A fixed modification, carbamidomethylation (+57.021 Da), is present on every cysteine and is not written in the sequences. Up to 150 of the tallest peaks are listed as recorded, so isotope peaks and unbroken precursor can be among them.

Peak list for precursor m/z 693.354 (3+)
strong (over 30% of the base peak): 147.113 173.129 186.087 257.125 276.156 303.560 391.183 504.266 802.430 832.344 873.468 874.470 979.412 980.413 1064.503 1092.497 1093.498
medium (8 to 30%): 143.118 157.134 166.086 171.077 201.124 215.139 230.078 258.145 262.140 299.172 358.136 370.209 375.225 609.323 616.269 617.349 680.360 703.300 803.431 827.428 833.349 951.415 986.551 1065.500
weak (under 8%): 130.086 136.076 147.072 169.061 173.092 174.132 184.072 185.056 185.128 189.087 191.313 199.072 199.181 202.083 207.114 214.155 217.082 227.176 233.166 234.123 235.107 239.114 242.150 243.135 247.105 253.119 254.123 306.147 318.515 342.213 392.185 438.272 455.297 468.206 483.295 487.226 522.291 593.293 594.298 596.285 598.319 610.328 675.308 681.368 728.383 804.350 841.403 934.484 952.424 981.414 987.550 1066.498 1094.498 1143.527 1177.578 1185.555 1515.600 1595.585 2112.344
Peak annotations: y1 +K at 147.113; y2 +E at 276.156; y3 +D at 391.183; y4 +L at 504.266; y5 +L at 617.349; y7 +GQ at 802.430; y8 +A at 873.468; y9 +I at 986.551; b2 +SE at 217.082; b4 +NR at 487.226; b6 +SE at 703.300; b7 +E at 832.344; b8 +F at 979.412; b9 +L at 1092.497; y1-NH3 at 130.086; y2-H2O at 258.145; y6-NH3 at 728.383; b2-H2O at 199.072; a2 at 189.087; a6 at 675.308; a7 at 804.350; a8 at 951.415; a9 at 1064.503; int. IA-CO at 157.134; int. IA at 185.128; int. GQ at 186.087; int. LI-CO at 199.181; int. QL-CO at 214.155; int. LI at 227.176; int. QL at 242.150; int. AGQ at 257.125; int. GQL at 299.172; int. IAGQ at 370.209; y3 isotope at 392.185; y7 isotope at 803.431; b7 isotope at 833.349; y8 isotope at 874.470; a8 isotope at 952.424; b8 isotope at 980.413; b8 2nd isotope at 981.414; y9 isotope at 987.550; a9 isotope at 1065.500; a9 2nd isotope at 1066.498; b9 isotope at 1093.498; b9 2nd isotope at 1094.498
Call: SENRSEEFLIAGQLLDEK
Conf.: 99%
PTMs: none
Matched intensity: 68%
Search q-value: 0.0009
Observed mass: 2077.040 Da
Order taken from the database: S1-E2, N3-R4, S5-E6, G12-Q13

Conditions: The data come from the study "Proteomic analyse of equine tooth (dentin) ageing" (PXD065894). The sample originates from Equus caballus. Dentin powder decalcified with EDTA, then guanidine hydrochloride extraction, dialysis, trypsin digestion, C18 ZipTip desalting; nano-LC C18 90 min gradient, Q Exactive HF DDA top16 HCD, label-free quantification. Recorded for this sample: material: dentin. Proteins were digested with trypsin. MS/MS acquired on Q Exactive HF.